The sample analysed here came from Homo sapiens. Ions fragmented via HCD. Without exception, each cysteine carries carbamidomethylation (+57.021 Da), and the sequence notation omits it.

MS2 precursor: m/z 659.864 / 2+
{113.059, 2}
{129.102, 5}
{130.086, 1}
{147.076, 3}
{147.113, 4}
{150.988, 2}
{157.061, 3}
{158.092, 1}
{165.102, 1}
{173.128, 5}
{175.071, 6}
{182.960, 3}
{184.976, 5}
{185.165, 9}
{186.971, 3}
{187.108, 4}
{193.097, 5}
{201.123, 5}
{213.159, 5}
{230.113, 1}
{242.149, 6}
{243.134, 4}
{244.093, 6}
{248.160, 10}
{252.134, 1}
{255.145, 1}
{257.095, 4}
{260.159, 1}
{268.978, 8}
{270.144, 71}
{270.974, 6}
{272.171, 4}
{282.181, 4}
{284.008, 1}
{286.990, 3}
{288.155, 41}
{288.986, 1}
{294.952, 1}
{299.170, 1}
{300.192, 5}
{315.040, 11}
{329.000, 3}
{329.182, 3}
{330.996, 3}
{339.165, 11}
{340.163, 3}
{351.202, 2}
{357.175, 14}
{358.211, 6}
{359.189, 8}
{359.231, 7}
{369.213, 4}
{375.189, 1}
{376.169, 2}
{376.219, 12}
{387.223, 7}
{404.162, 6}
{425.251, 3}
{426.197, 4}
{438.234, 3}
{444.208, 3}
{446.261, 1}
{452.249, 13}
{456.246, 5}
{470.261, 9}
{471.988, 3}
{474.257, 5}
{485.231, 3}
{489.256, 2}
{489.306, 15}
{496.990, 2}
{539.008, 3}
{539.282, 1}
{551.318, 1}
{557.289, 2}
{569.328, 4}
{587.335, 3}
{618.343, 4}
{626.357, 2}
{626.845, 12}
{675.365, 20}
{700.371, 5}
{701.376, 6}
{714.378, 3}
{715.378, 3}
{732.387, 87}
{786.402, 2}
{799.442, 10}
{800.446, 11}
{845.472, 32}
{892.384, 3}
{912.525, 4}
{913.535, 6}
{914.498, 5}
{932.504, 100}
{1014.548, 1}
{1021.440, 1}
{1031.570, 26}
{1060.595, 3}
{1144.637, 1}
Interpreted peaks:
m/z 147.113: y1 +K
m/z 248.160: y2 +T
m/z 376.219: y3 +Q
m/z 489.306: y4 +I
m/z 618.343: y5 +E
m/z 675.365: y6 +G
m/z 732.387: y7 +G
m/z 845.472: y8 +L
m/z 932.504: y9 +S
m/z 1031.570: y10 +V
m/z 175.071: b2 +SS
m/z 288.155: b3 +L
m/z 387.223: b4 +V
m/z 474.257: b5 +S
m/z 587.335: b6 +L
m/z 701.376: b8 +GG
m/z 129.102: y1-H2O
m/z 130.086: y1-NH3
m/z 358.211: y3-H2O
m/z 359.189: y3-NH3
m/z 329.182: y6-H2O(2+)
m/z 714.378: y7-H2O
m/z 914.498: y9-H2O
m/z 1014.548: y10-NH3
m/z 157.061: b2-H2O
m/z 270.144: b3-H2O
m/z 369.213: b4-H2O
m/z 456.246: b5-H2O
m/z 569.328: b6-H2O
m/z 147.076: a2
m/z 260.159: a3
m/z 359.231: a4
m/z 446.261: a5
m/z 173.128: int. SL-CO
m/z 185.165: int. LV-CO
m/z 187.108: int. VS
m/z 201.123: int. SL
m/z 213.159: int. LV
m/z 230.113: int. QT
m/z 242.149: int. IQ
m/z 243.134: int. EI
m/z 244.093: int. GGE
m/z 282.181: int. SLV-H2O
m/z 300.192: int. SLV
m/z 357.175: int. LGGE
Top hit: SSLVSLGGEIQTK
Chance of being right: 99%
Modified residues: none; Theoretical neutral mass: 1317.7140 Da; Intensity explained: 73%; Bond coverage: 11 of 12; Protein match: Zinc finger protein with KRAB and SCAN domains 4 (ZKSCAN4, Q969J2); Position in protein: 254-266; Taxon: Homo sapiens; Precursor neutral mass: 1317.713 Da; Residues whose order the peaks leave open: none